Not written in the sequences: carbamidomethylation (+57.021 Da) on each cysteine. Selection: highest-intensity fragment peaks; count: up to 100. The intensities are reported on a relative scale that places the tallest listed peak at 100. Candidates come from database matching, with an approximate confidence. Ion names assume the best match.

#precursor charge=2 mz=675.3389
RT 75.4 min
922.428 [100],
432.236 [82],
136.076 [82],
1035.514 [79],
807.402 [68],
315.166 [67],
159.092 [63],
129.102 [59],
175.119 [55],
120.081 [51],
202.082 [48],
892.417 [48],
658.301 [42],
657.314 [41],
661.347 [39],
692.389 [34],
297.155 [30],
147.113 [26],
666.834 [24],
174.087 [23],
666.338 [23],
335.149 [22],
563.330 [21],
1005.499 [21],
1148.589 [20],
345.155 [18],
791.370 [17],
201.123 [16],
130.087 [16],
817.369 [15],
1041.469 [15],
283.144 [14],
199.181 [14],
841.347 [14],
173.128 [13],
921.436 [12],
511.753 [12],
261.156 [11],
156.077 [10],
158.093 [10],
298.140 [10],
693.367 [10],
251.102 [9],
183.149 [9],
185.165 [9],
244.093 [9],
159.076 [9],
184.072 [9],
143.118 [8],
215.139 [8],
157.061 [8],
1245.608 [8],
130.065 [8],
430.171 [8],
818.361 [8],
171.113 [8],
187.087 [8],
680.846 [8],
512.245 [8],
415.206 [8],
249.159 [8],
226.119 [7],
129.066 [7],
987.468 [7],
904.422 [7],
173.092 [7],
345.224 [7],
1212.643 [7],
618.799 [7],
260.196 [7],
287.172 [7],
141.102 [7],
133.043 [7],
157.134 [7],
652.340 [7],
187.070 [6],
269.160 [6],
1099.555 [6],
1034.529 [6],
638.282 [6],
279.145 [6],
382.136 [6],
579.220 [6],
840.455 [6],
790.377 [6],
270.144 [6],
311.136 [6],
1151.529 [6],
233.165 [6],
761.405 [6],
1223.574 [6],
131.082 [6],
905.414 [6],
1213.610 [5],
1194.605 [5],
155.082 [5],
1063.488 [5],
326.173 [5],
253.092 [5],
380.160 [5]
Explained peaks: 175.12 is y1 +R, 345.22 is y3 +GL, 563.33 is y5 +AF, 807.40 is y7 +N(+0.98)E, 922.43 is y8 +D, 1035.51 is y9 +L, 1148.59 is y10 +L, 202.08 is b2 +NS, 315.17 is b3 +L, 658.30 is b6 +LDN(+0.98), 158.09 is y1-NH3, 790.38 is y7-NH3, 904.42 is y8-H2O, 184.07 is b2-H2O, 297.16 is b3-H2O, 298.14 is b3-NH3, 174.09 is a2, 287.17 is a3, 666.34 is precursor-H2O(2+), 143.12 is int(GL-CO), 171.11 is int(GL), 173.13 is int(SL-CO), 201.12 is int(SL), 120.08 is Imm-F, 666.83 is precursor-H2O(2+) iso1
Assignment: NSLLDN(+0.98)EAFGLR (more likely than not, 75%)

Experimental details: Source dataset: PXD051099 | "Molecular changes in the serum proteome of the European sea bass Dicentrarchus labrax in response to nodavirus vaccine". Sample: Dicentrarchus labrax. Digestion enzyme: trypsin. The instrument used was Orbitrap Exploris 480.